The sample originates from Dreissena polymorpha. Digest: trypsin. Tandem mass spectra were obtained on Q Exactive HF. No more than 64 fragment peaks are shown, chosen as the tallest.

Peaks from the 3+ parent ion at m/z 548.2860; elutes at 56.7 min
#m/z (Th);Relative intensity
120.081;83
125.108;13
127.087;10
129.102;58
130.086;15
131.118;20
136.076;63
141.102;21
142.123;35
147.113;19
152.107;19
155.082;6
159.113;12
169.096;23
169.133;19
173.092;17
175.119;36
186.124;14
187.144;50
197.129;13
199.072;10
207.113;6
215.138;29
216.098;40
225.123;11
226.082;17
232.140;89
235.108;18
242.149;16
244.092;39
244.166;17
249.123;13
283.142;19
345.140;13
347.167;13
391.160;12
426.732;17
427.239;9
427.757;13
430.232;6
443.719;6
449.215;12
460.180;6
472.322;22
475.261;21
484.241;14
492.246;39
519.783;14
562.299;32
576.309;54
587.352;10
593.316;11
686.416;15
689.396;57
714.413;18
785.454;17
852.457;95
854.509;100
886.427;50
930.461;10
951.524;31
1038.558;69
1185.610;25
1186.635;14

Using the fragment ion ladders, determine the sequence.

The precursor m/z of 548.2860 at charge 3+ translates to a neutral mass of 1641.836 Da.

y ions in order from the C-terminus, measured from water plus a proton (19.018):
y1 175.119: +156.101 = R
y2 232.140: +57.021 = G
y3 347.167: +115.027 = D
y4 475.261: +128.094 = K
y5 576.309: +101.048 = T
y6 689.396: +113.087 = L/I
y7 852.457: +163.061 = Y
y8 951.524: +99.067 = V
y9 1038.558: +87.034 = S
The whole peptide (MH+) lies 604.29 above the last y ion, matching a stretch that the mass alone does not identify

That gives [gap 604.29]SVYLTKDGR; these steps do not settle the rest. L is written for L/I.

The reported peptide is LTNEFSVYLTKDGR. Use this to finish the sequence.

- LTNEF: calculated 604.286, observed 604.29
Peptide mass: 1641.836 Da (calculated).

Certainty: secure
Labelled peaks: y7 = 852.457, y2 = 232.140, immonium F = 120.081, y9 = 1038.558, immonium Y = 136.076, y6 = 689.396, y5 = 576.309, a2 = 187.144, int(TN) = 216.098, int(NE) = 244.092, y1 = 175.119, y8 = 951.524, b2 = 215.138, y4 = 475.261, int(FS) = 235.108, int(NE-18) = 226.082, y7^2 = 426.732, y9^2 = 519.783, b2-18 = 197.129, y3 = 347.167, int(TNE) = 345.140, int(NEF) = 391.160, y10^2 = 593.316, int(FS-28) = 207.113